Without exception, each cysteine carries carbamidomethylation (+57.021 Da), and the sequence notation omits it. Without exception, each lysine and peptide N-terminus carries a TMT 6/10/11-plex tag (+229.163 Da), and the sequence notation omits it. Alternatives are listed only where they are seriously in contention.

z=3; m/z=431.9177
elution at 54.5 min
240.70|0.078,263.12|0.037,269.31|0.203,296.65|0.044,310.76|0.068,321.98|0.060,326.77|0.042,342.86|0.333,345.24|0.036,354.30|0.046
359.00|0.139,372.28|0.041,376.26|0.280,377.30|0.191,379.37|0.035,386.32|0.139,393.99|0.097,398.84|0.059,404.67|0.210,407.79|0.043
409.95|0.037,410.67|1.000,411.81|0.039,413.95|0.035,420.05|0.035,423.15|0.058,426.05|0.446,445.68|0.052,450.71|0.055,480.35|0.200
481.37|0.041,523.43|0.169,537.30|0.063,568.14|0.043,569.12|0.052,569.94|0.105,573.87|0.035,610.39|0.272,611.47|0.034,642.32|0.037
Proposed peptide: IHGM[+15.9949]SFK (confidence 0.99)
PTMs: oxidation on M4 | Matched intensity: 45% | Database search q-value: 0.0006 | From protein: DNA repair protein RAD50 (PAPYR_561, A0ABQ8UTX3) | Protein positions: 67-73 | Taxon: Paratrimastix pyriformis
Matched peaks: 269.31 is b3 2+, 342.86 is b4 2+, 376.26 is y1, 379.37 is y4 2+, 386.32 is b5 2+, 407.79 is y5 2+, 426.05 is precursor-H2O 3+, 480.35 is b2, 481.37 is b2 13C, 523.43 is y2, 537.30 is b3, 610.39 is y3, 611.47 is y3 13C

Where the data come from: The sample analysed here came from Paratrimastix pyriformis. The sample: material: cells; tmt channels: differential centrifugation subcellular fractions (LOPIT). The proteins underwent trypsin digestion. Peptides were fragmented with CID and the spectra were recorded on Orbitrap Fusion. Fragments were measured at unit resolution, so match them within 0.5 m/z.